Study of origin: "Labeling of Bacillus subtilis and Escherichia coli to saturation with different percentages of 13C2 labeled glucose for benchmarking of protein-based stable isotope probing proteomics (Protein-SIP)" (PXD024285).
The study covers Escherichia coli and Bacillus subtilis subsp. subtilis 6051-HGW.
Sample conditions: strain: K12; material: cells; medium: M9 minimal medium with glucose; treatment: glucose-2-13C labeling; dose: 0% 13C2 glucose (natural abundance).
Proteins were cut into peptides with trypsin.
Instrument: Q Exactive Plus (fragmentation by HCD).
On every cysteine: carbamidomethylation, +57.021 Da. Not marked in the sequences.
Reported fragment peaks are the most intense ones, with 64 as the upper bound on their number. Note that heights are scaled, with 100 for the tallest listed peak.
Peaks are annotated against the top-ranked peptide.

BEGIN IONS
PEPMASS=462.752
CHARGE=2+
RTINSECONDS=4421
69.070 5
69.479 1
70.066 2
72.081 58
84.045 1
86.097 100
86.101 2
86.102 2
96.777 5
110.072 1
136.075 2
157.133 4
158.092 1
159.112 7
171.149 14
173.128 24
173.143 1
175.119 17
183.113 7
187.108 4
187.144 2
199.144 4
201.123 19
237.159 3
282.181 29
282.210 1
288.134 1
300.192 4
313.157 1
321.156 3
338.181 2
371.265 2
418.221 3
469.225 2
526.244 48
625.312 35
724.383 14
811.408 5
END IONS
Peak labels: 72.081 -> imm V; 86.097 -> imm L/I; 136.075 -> imm Y; 158.092 -> y1-NH3; 159.112 -> int SV-CO; 171.149 -> int VV-CO; 173.128 -> a2; 175.119 -> y1; 183.113 -> b2-H2O; 187.108 -> int SV; 199.144 -> int VV; 201.123 -> b2; 282.181 -> b3-H2O; 300.192 -> b3; 313.157 -> y5(2+); 321.156 -> y2-NH3; 338.181 -> y2; 469.225 -> y3; 526.244 -> y4; 625.312 -> y5; 724.383 -> y6; 811.408 -> y7
Call: ISVVGMYR - confident
Modifications: none
Theoretical neutral mass: 923.4899 Da
Intensity explained: 92%
Bond coverage: 7 of 7
From protein: Uracil phosphoribosyltransferase (upp, P0A8F2)
Precursor neutral mass: 923.489 Da
Residues the ladder does not order: none